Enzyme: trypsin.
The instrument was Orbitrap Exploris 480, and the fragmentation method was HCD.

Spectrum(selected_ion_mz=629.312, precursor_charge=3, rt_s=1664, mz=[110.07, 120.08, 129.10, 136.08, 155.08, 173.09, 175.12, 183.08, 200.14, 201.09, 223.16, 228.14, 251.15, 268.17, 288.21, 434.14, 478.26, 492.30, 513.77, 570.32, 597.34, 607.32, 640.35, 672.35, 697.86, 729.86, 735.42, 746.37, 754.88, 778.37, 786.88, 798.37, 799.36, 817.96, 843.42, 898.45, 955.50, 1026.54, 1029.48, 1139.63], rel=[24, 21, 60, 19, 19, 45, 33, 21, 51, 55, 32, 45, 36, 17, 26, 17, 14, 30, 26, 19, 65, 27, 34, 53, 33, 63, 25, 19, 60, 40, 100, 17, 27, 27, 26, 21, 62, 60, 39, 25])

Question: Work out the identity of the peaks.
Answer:
175.12  y1 +R
288.21  y2 +L
492.30  y4 +GF
607.32  y5 +D
735.42  y6 +K
955.50  y8 +GY
478.26  y8(2+)
1026.54  y9 +A
513.77  y9(2+)
1139.63  y10 +I
570.32  y10(2+)
672.35  y12(2+) +GM[+15.9949]
729.86  y13(2+) +D
786.88  y14(2+) +N
843.42  y15(2+) +I
201.09  b2 +EA
640.35  y12-CH4SO(2+)
697.86  y13-CH4SO(2+)
754.88  y14-CH4SO(2+)
778.37  y14-NH3(2+)
183.08  b2-H2O
173.09  a2
200.14  int(IN-CO)
228.14  int(IN)
434.14  int(NDGM[+15.9949])
120.08  imm F
136.08  imm Y

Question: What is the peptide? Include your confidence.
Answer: EAINDGM[+15.9949]IAGYKDGFLR
Assignment confidence: 0.99